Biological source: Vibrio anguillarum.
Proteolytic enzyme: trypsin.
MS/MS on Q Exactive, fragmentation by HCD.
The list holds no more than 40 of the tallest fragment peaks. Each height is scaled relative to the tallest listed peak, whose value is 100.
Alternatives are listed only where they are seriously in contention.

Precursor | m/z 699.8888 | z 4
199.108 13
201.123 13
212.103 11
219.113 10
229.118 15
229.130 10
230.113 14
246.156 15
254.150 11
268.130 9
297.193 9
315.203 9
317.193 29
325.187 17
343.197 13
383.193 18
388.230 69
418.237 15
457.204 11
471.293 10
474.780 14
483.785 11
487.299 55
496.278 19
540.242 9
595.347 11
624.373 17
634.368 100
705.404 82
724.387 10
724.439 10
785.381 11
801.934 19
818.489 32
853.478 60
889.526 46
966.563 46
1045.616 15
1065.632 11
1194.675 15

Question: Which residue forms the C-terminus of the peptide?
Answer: The residue is arginine (R).

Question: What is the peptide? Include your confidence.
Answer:
#1 AGTLKPGVELVEPTSGNTGVALAFVAAAR	99%

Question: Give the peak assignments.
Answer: internal PT at 199.108, internal VE-CO at 201.123, b3-H2O at 212.103, internal AF at 219.113, internal VE at 229.118, y2-NH3 at 229.130, b3 at 230.113, y2 at 246.156, internal PGV at 254.150, a4 at 315.203, y3 at 317.193, b4-H2O at 325.187, b4 at 343.197, internal PGVE at 383.193, y4 at 388.230, b9-H2O++ at 418.237, internal PTSGN at 457.204, b5 at 471.293, b10-H2O++ at 474.780, b10++ at 483.785, y5 at 487.299, internal PGVEL at 496.278, internal PGVELV at 595.347, y6 at 634.368, y7 at 705.404, b8 at 724.439, y17++ at 801.934, y8 at 818.489, b9 at 853.478, y9 at 889.526, b10 at 966.563, y11 at 1045.616, b11 at 1065.632, b12 at 1194.675

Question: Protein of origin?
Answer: Cysteine synthase (cysK, A0A191W2I1), residues 56 to 84.

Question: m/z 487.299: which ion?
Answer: You are looking at y5 at m/z 487.299, which corresponds to the last 5 residues (VAAAR), charge 1+.